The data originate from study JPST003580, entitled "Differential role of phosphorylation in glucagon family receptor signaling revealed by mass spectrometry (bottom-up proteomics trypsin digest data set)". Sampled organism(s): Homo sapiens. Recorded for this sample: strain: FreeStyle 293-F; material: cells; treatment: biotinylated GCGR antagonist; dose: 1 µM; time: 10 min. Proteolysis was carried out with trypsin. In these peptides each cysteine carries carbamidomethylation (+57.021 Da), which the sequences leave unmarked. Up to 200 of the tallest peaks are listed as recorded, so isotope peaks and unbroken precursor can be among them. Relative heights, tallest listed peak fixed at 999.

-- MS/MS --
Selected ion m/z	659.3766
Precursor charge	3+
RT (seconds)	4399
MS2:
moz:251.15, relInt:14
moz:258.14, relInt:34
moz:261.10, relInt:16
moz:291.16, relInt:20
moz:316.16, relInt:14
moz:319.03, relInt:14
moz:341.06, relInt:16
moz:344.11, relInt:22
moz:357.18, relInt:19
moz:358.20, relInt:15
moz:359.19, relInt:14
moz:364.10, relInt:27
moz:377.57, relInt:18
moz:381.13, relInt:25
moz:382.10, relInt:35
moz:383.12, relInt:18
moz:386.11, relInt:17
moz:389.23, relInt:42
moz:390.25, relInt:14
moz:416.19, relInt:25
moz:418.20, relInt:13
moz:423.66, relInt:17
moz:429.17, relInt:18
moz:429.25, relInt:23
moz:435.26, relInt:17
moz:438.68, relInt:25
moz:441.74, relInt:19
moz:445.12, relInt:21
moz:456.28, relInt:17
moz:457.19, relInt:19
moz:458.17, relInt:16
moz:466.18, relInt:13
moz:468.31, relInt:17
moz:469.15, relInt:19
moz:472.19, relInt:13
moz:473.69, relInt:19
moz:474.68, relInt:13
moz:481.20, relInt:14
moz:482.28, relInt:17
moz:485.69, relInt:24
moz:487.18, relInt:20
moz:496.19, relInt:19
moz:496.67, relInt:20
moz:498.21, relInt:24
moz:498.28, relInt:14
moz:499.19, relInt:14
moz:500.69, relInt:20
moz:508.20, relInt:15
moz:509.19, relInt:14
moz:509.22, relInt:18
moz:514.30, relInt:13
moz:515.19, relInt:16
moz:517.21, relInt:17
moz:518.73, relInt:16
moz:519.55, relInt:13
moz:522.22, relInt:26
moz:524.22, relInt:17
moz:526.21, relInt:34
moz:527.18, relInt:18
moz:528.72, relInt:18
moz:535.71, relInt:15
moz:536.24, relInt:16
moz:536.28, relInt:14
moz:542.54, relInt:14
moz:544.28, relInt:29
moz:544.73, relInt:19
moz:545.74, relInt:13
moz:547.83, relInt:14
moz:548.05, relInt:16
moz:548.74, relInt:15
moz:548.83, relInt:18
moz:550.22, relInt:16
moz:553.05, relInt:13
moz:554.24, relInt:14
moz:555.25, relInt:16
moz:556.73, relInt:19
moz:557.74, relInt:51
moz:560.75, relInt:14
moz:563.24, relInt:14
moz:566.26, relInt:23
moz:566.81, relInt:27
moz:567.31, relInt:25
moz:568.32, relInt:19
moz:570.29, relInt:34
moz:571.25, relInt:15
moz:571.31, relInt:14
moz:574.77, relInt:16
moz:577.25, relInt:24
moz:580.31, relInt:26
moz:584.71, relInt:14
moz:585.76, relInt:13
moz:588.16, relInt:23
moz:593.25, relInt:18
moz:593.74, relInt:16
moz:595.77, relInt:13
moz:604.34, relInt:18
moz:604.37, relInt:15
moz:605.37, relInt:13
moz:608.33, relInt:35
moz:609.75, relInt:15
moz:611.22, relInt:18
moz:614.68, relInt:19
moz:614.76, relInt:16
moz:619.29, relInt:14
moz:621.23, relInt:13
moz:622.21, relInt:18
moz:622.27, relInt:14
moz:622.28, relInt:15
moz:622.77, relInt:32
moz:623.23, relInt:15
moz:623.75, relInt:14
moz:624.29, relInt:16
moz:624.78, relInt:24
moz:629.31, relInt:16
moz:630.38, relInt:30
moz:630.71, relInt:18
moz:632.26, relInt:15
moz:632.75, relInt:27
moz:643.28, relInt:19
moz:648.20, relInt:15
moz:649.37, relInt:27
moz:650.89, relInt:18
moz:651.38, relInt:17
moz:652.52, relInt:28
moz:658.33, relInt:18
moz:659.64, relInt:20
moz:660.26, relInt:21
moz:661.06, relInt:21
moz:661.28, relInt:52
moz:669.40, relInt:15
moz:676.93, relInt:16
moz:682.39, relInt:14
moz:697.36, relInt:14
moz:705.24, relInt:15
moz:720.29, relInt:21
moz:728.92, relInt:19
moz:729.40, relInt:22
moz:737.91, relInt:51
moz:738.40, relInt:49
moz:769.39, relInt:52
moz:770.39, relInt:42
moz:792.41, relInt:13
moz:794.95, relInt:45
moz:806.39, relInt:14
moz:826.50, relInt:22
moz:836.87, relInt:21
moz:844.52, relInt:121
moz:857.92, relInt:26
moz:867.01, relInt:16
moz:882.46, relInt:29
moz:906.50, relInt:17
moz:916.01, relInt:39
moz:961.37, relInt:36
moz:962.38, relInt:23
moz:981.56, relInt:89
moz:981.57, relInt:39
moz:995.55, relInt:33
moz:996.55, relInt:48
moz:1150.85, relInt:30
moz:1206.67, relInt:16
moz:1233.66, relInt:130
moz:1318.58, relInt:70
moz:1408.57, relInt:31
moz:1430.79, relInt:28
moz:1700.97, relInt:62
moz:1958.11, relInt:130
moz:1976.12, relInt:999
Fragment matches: 389.23 -> y3 +LEK | 630.38 -> y5 +QL | 844.52 -> y7 +TL | 981.57 -> y8 +H | 547.83 -> y9 2+ +L | 604.37 -> y10 2+ +L | 867.01 -> y15 2+ | 769.39 -> b7 | 882.46 -> b8 +L | 441.74 -> b8 2+ | 995.55 -> b9 +L | 498.28 -> b9 2+ | 566.81 -> b10 2+ +H | 1233.66 -> b11 +T | 737.91 -> b13 2+ +LQ | 1700.97 -> b15 +LL | 258.14 -> y2-H2O | 826.50 -> y7-H2O | 482.28 -> y8-H2O 2+ | 608.33 -> b11-H2O 2+ | 729.40 -> b13-NH3 2+ | 906.50 -> b16-H2O 2+ | 1976.12 -> precursor | 567.31 -> b10 2+ iso1 | 770.39 -> b7 iso1
Proposed peptides: {"SRGPLEELLHTLQLLEK": "99%"}
Mods: none | Formula: C88H150N24O27 | Calculated mass: 1975.1102 Da | Precursor error: -1.1 ppm | Share of listed intensity explained: 39% | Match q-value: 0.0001 | Species: Homo sapiens